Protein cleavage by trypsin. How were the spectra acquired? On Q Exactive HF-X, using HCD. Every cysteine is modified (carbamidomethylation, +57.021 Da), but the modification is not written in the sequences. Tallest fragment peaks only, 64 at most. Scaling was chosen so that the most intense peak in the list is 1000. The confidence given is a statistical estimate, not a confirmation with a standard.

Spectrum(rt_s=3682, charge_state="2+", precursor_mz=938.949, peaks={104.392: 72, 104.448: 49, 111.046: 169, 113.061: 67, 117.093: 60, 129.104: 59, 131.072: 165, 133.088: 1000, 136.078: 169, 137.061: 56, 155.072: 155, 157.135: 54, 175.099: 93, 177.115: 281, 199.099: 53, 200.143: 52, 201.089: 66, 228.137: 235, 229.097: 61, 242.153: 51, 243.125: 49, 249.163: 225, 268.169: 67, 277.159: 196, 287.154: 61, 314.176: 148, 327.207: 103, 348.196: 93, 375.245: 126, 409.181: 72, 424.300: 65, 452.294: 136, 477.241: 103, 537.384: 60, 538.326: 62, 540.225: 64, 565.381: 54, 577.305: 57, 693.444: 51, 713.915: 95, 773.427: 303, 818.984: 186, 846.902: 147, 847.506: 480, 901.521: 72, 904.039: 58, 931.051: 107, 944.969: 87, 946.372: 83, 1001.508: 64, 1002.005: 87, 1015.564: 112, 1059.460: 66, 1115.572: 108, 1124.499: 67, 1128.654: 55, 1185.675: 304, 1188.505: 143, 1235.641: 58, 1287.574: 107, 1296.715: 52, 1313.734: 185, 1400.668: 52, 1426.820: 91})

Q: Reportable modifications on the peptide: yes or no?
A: Yes. Mods: oxidation on M13.

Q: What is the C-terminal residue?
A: Lysine [K].

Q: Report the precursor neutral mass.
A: The value is 1875.883 Da, the product of (m/z − 1.00728) and 2.

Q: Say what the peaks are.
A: 409.181 is y3+ | 540.225 is y4+ | 946.372 is y7+ | 1059.460 is y8+ | 1188.505 is y9+ | 1287.574 is y10+ | 1400.668 is y11+ | 277.159 is b2+ | 348.196 is b3+ | 477.241 is b4+ | 129.104 is y1-H2O+ | 249.163 is a2+ | 136.078 is Y immonium

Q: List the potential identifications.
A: YLAELVELDQYMM[Oxidation]DK [95%]

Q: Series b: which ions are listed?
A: b2, b3 and b4.

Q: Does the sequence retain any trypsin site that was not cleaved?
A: The peptide contains none.

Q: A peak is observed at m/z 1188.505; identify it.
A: Identity of m/z 1188.505: y9+ - the last 9 residues (ELDQYMMDK), charge 1+.